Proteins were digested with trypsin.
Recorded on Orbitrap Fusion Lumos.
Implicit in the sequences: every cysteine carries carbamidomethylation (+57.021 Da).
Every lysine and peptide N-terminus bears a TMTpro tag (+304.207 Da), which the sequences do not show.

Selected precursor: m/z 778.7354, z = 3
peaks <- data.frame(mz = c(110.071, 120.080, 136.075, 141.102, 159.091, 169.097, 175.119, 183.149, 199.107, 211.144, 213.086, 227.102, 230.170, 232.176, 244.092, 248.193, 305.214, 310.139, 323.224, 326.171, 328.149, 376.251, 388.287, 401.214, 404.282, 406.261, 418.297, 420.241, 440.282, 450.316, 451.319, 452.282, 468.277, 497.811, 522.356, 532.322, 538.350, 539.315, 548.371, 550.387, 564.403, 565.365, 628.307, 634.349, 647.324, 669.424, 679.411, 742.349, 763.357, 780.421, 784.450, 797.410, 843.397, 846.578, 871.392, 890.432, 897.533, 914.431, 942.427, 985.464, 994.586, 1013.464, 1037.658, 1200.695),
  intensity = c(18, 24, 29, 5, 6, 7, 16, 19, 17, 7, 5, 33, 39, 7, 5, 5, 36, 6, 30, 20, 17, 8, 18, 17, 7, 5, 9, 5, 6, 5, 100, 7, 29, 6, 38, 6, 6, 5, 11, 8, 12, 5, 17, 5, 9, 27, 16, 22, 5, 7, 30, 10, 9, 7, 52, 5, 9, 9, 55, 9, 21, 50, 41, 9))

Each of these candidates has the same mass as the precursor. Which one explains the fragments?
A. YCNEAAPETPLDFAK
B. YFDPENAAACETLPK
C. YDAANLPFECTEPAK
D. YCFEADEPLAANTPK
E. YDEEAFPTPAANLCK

Candidate A. Number of matched b and y ions: 12 for A, 3 for B, 3 for C, 5 for D and 3 for E.

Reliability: 0.99
Ion assignments:
- immonium F, 120.080
- immonium Y, 136.075
- AP-CO internal, 141.102
- AP internal, 169.097
- PL-CO internal, 183.149
- TP internal, 199.107
- PL internal, 211.144
- PE internal, 227.102
- NE internal, 244.092
- whole tag, 305.214
- PET-H2O internal, 310.139
- PLD internal, 326.171
- PET internal, 328.149
- a1, 440.282
- y1, 451.319
- b1, 468.277
- y2, 522.356
- y7-H2O^2, 539.315
- b2, 628.307
- y3, 669.424
- b3, 742.349
- y4, 784.450
- a4, 843.397
- b4, 871.392
- y5, 897.533
- a5, 914.431
- b5, 942.427
- a6, 985.464
- y6, 994.586
- b6, 1013.464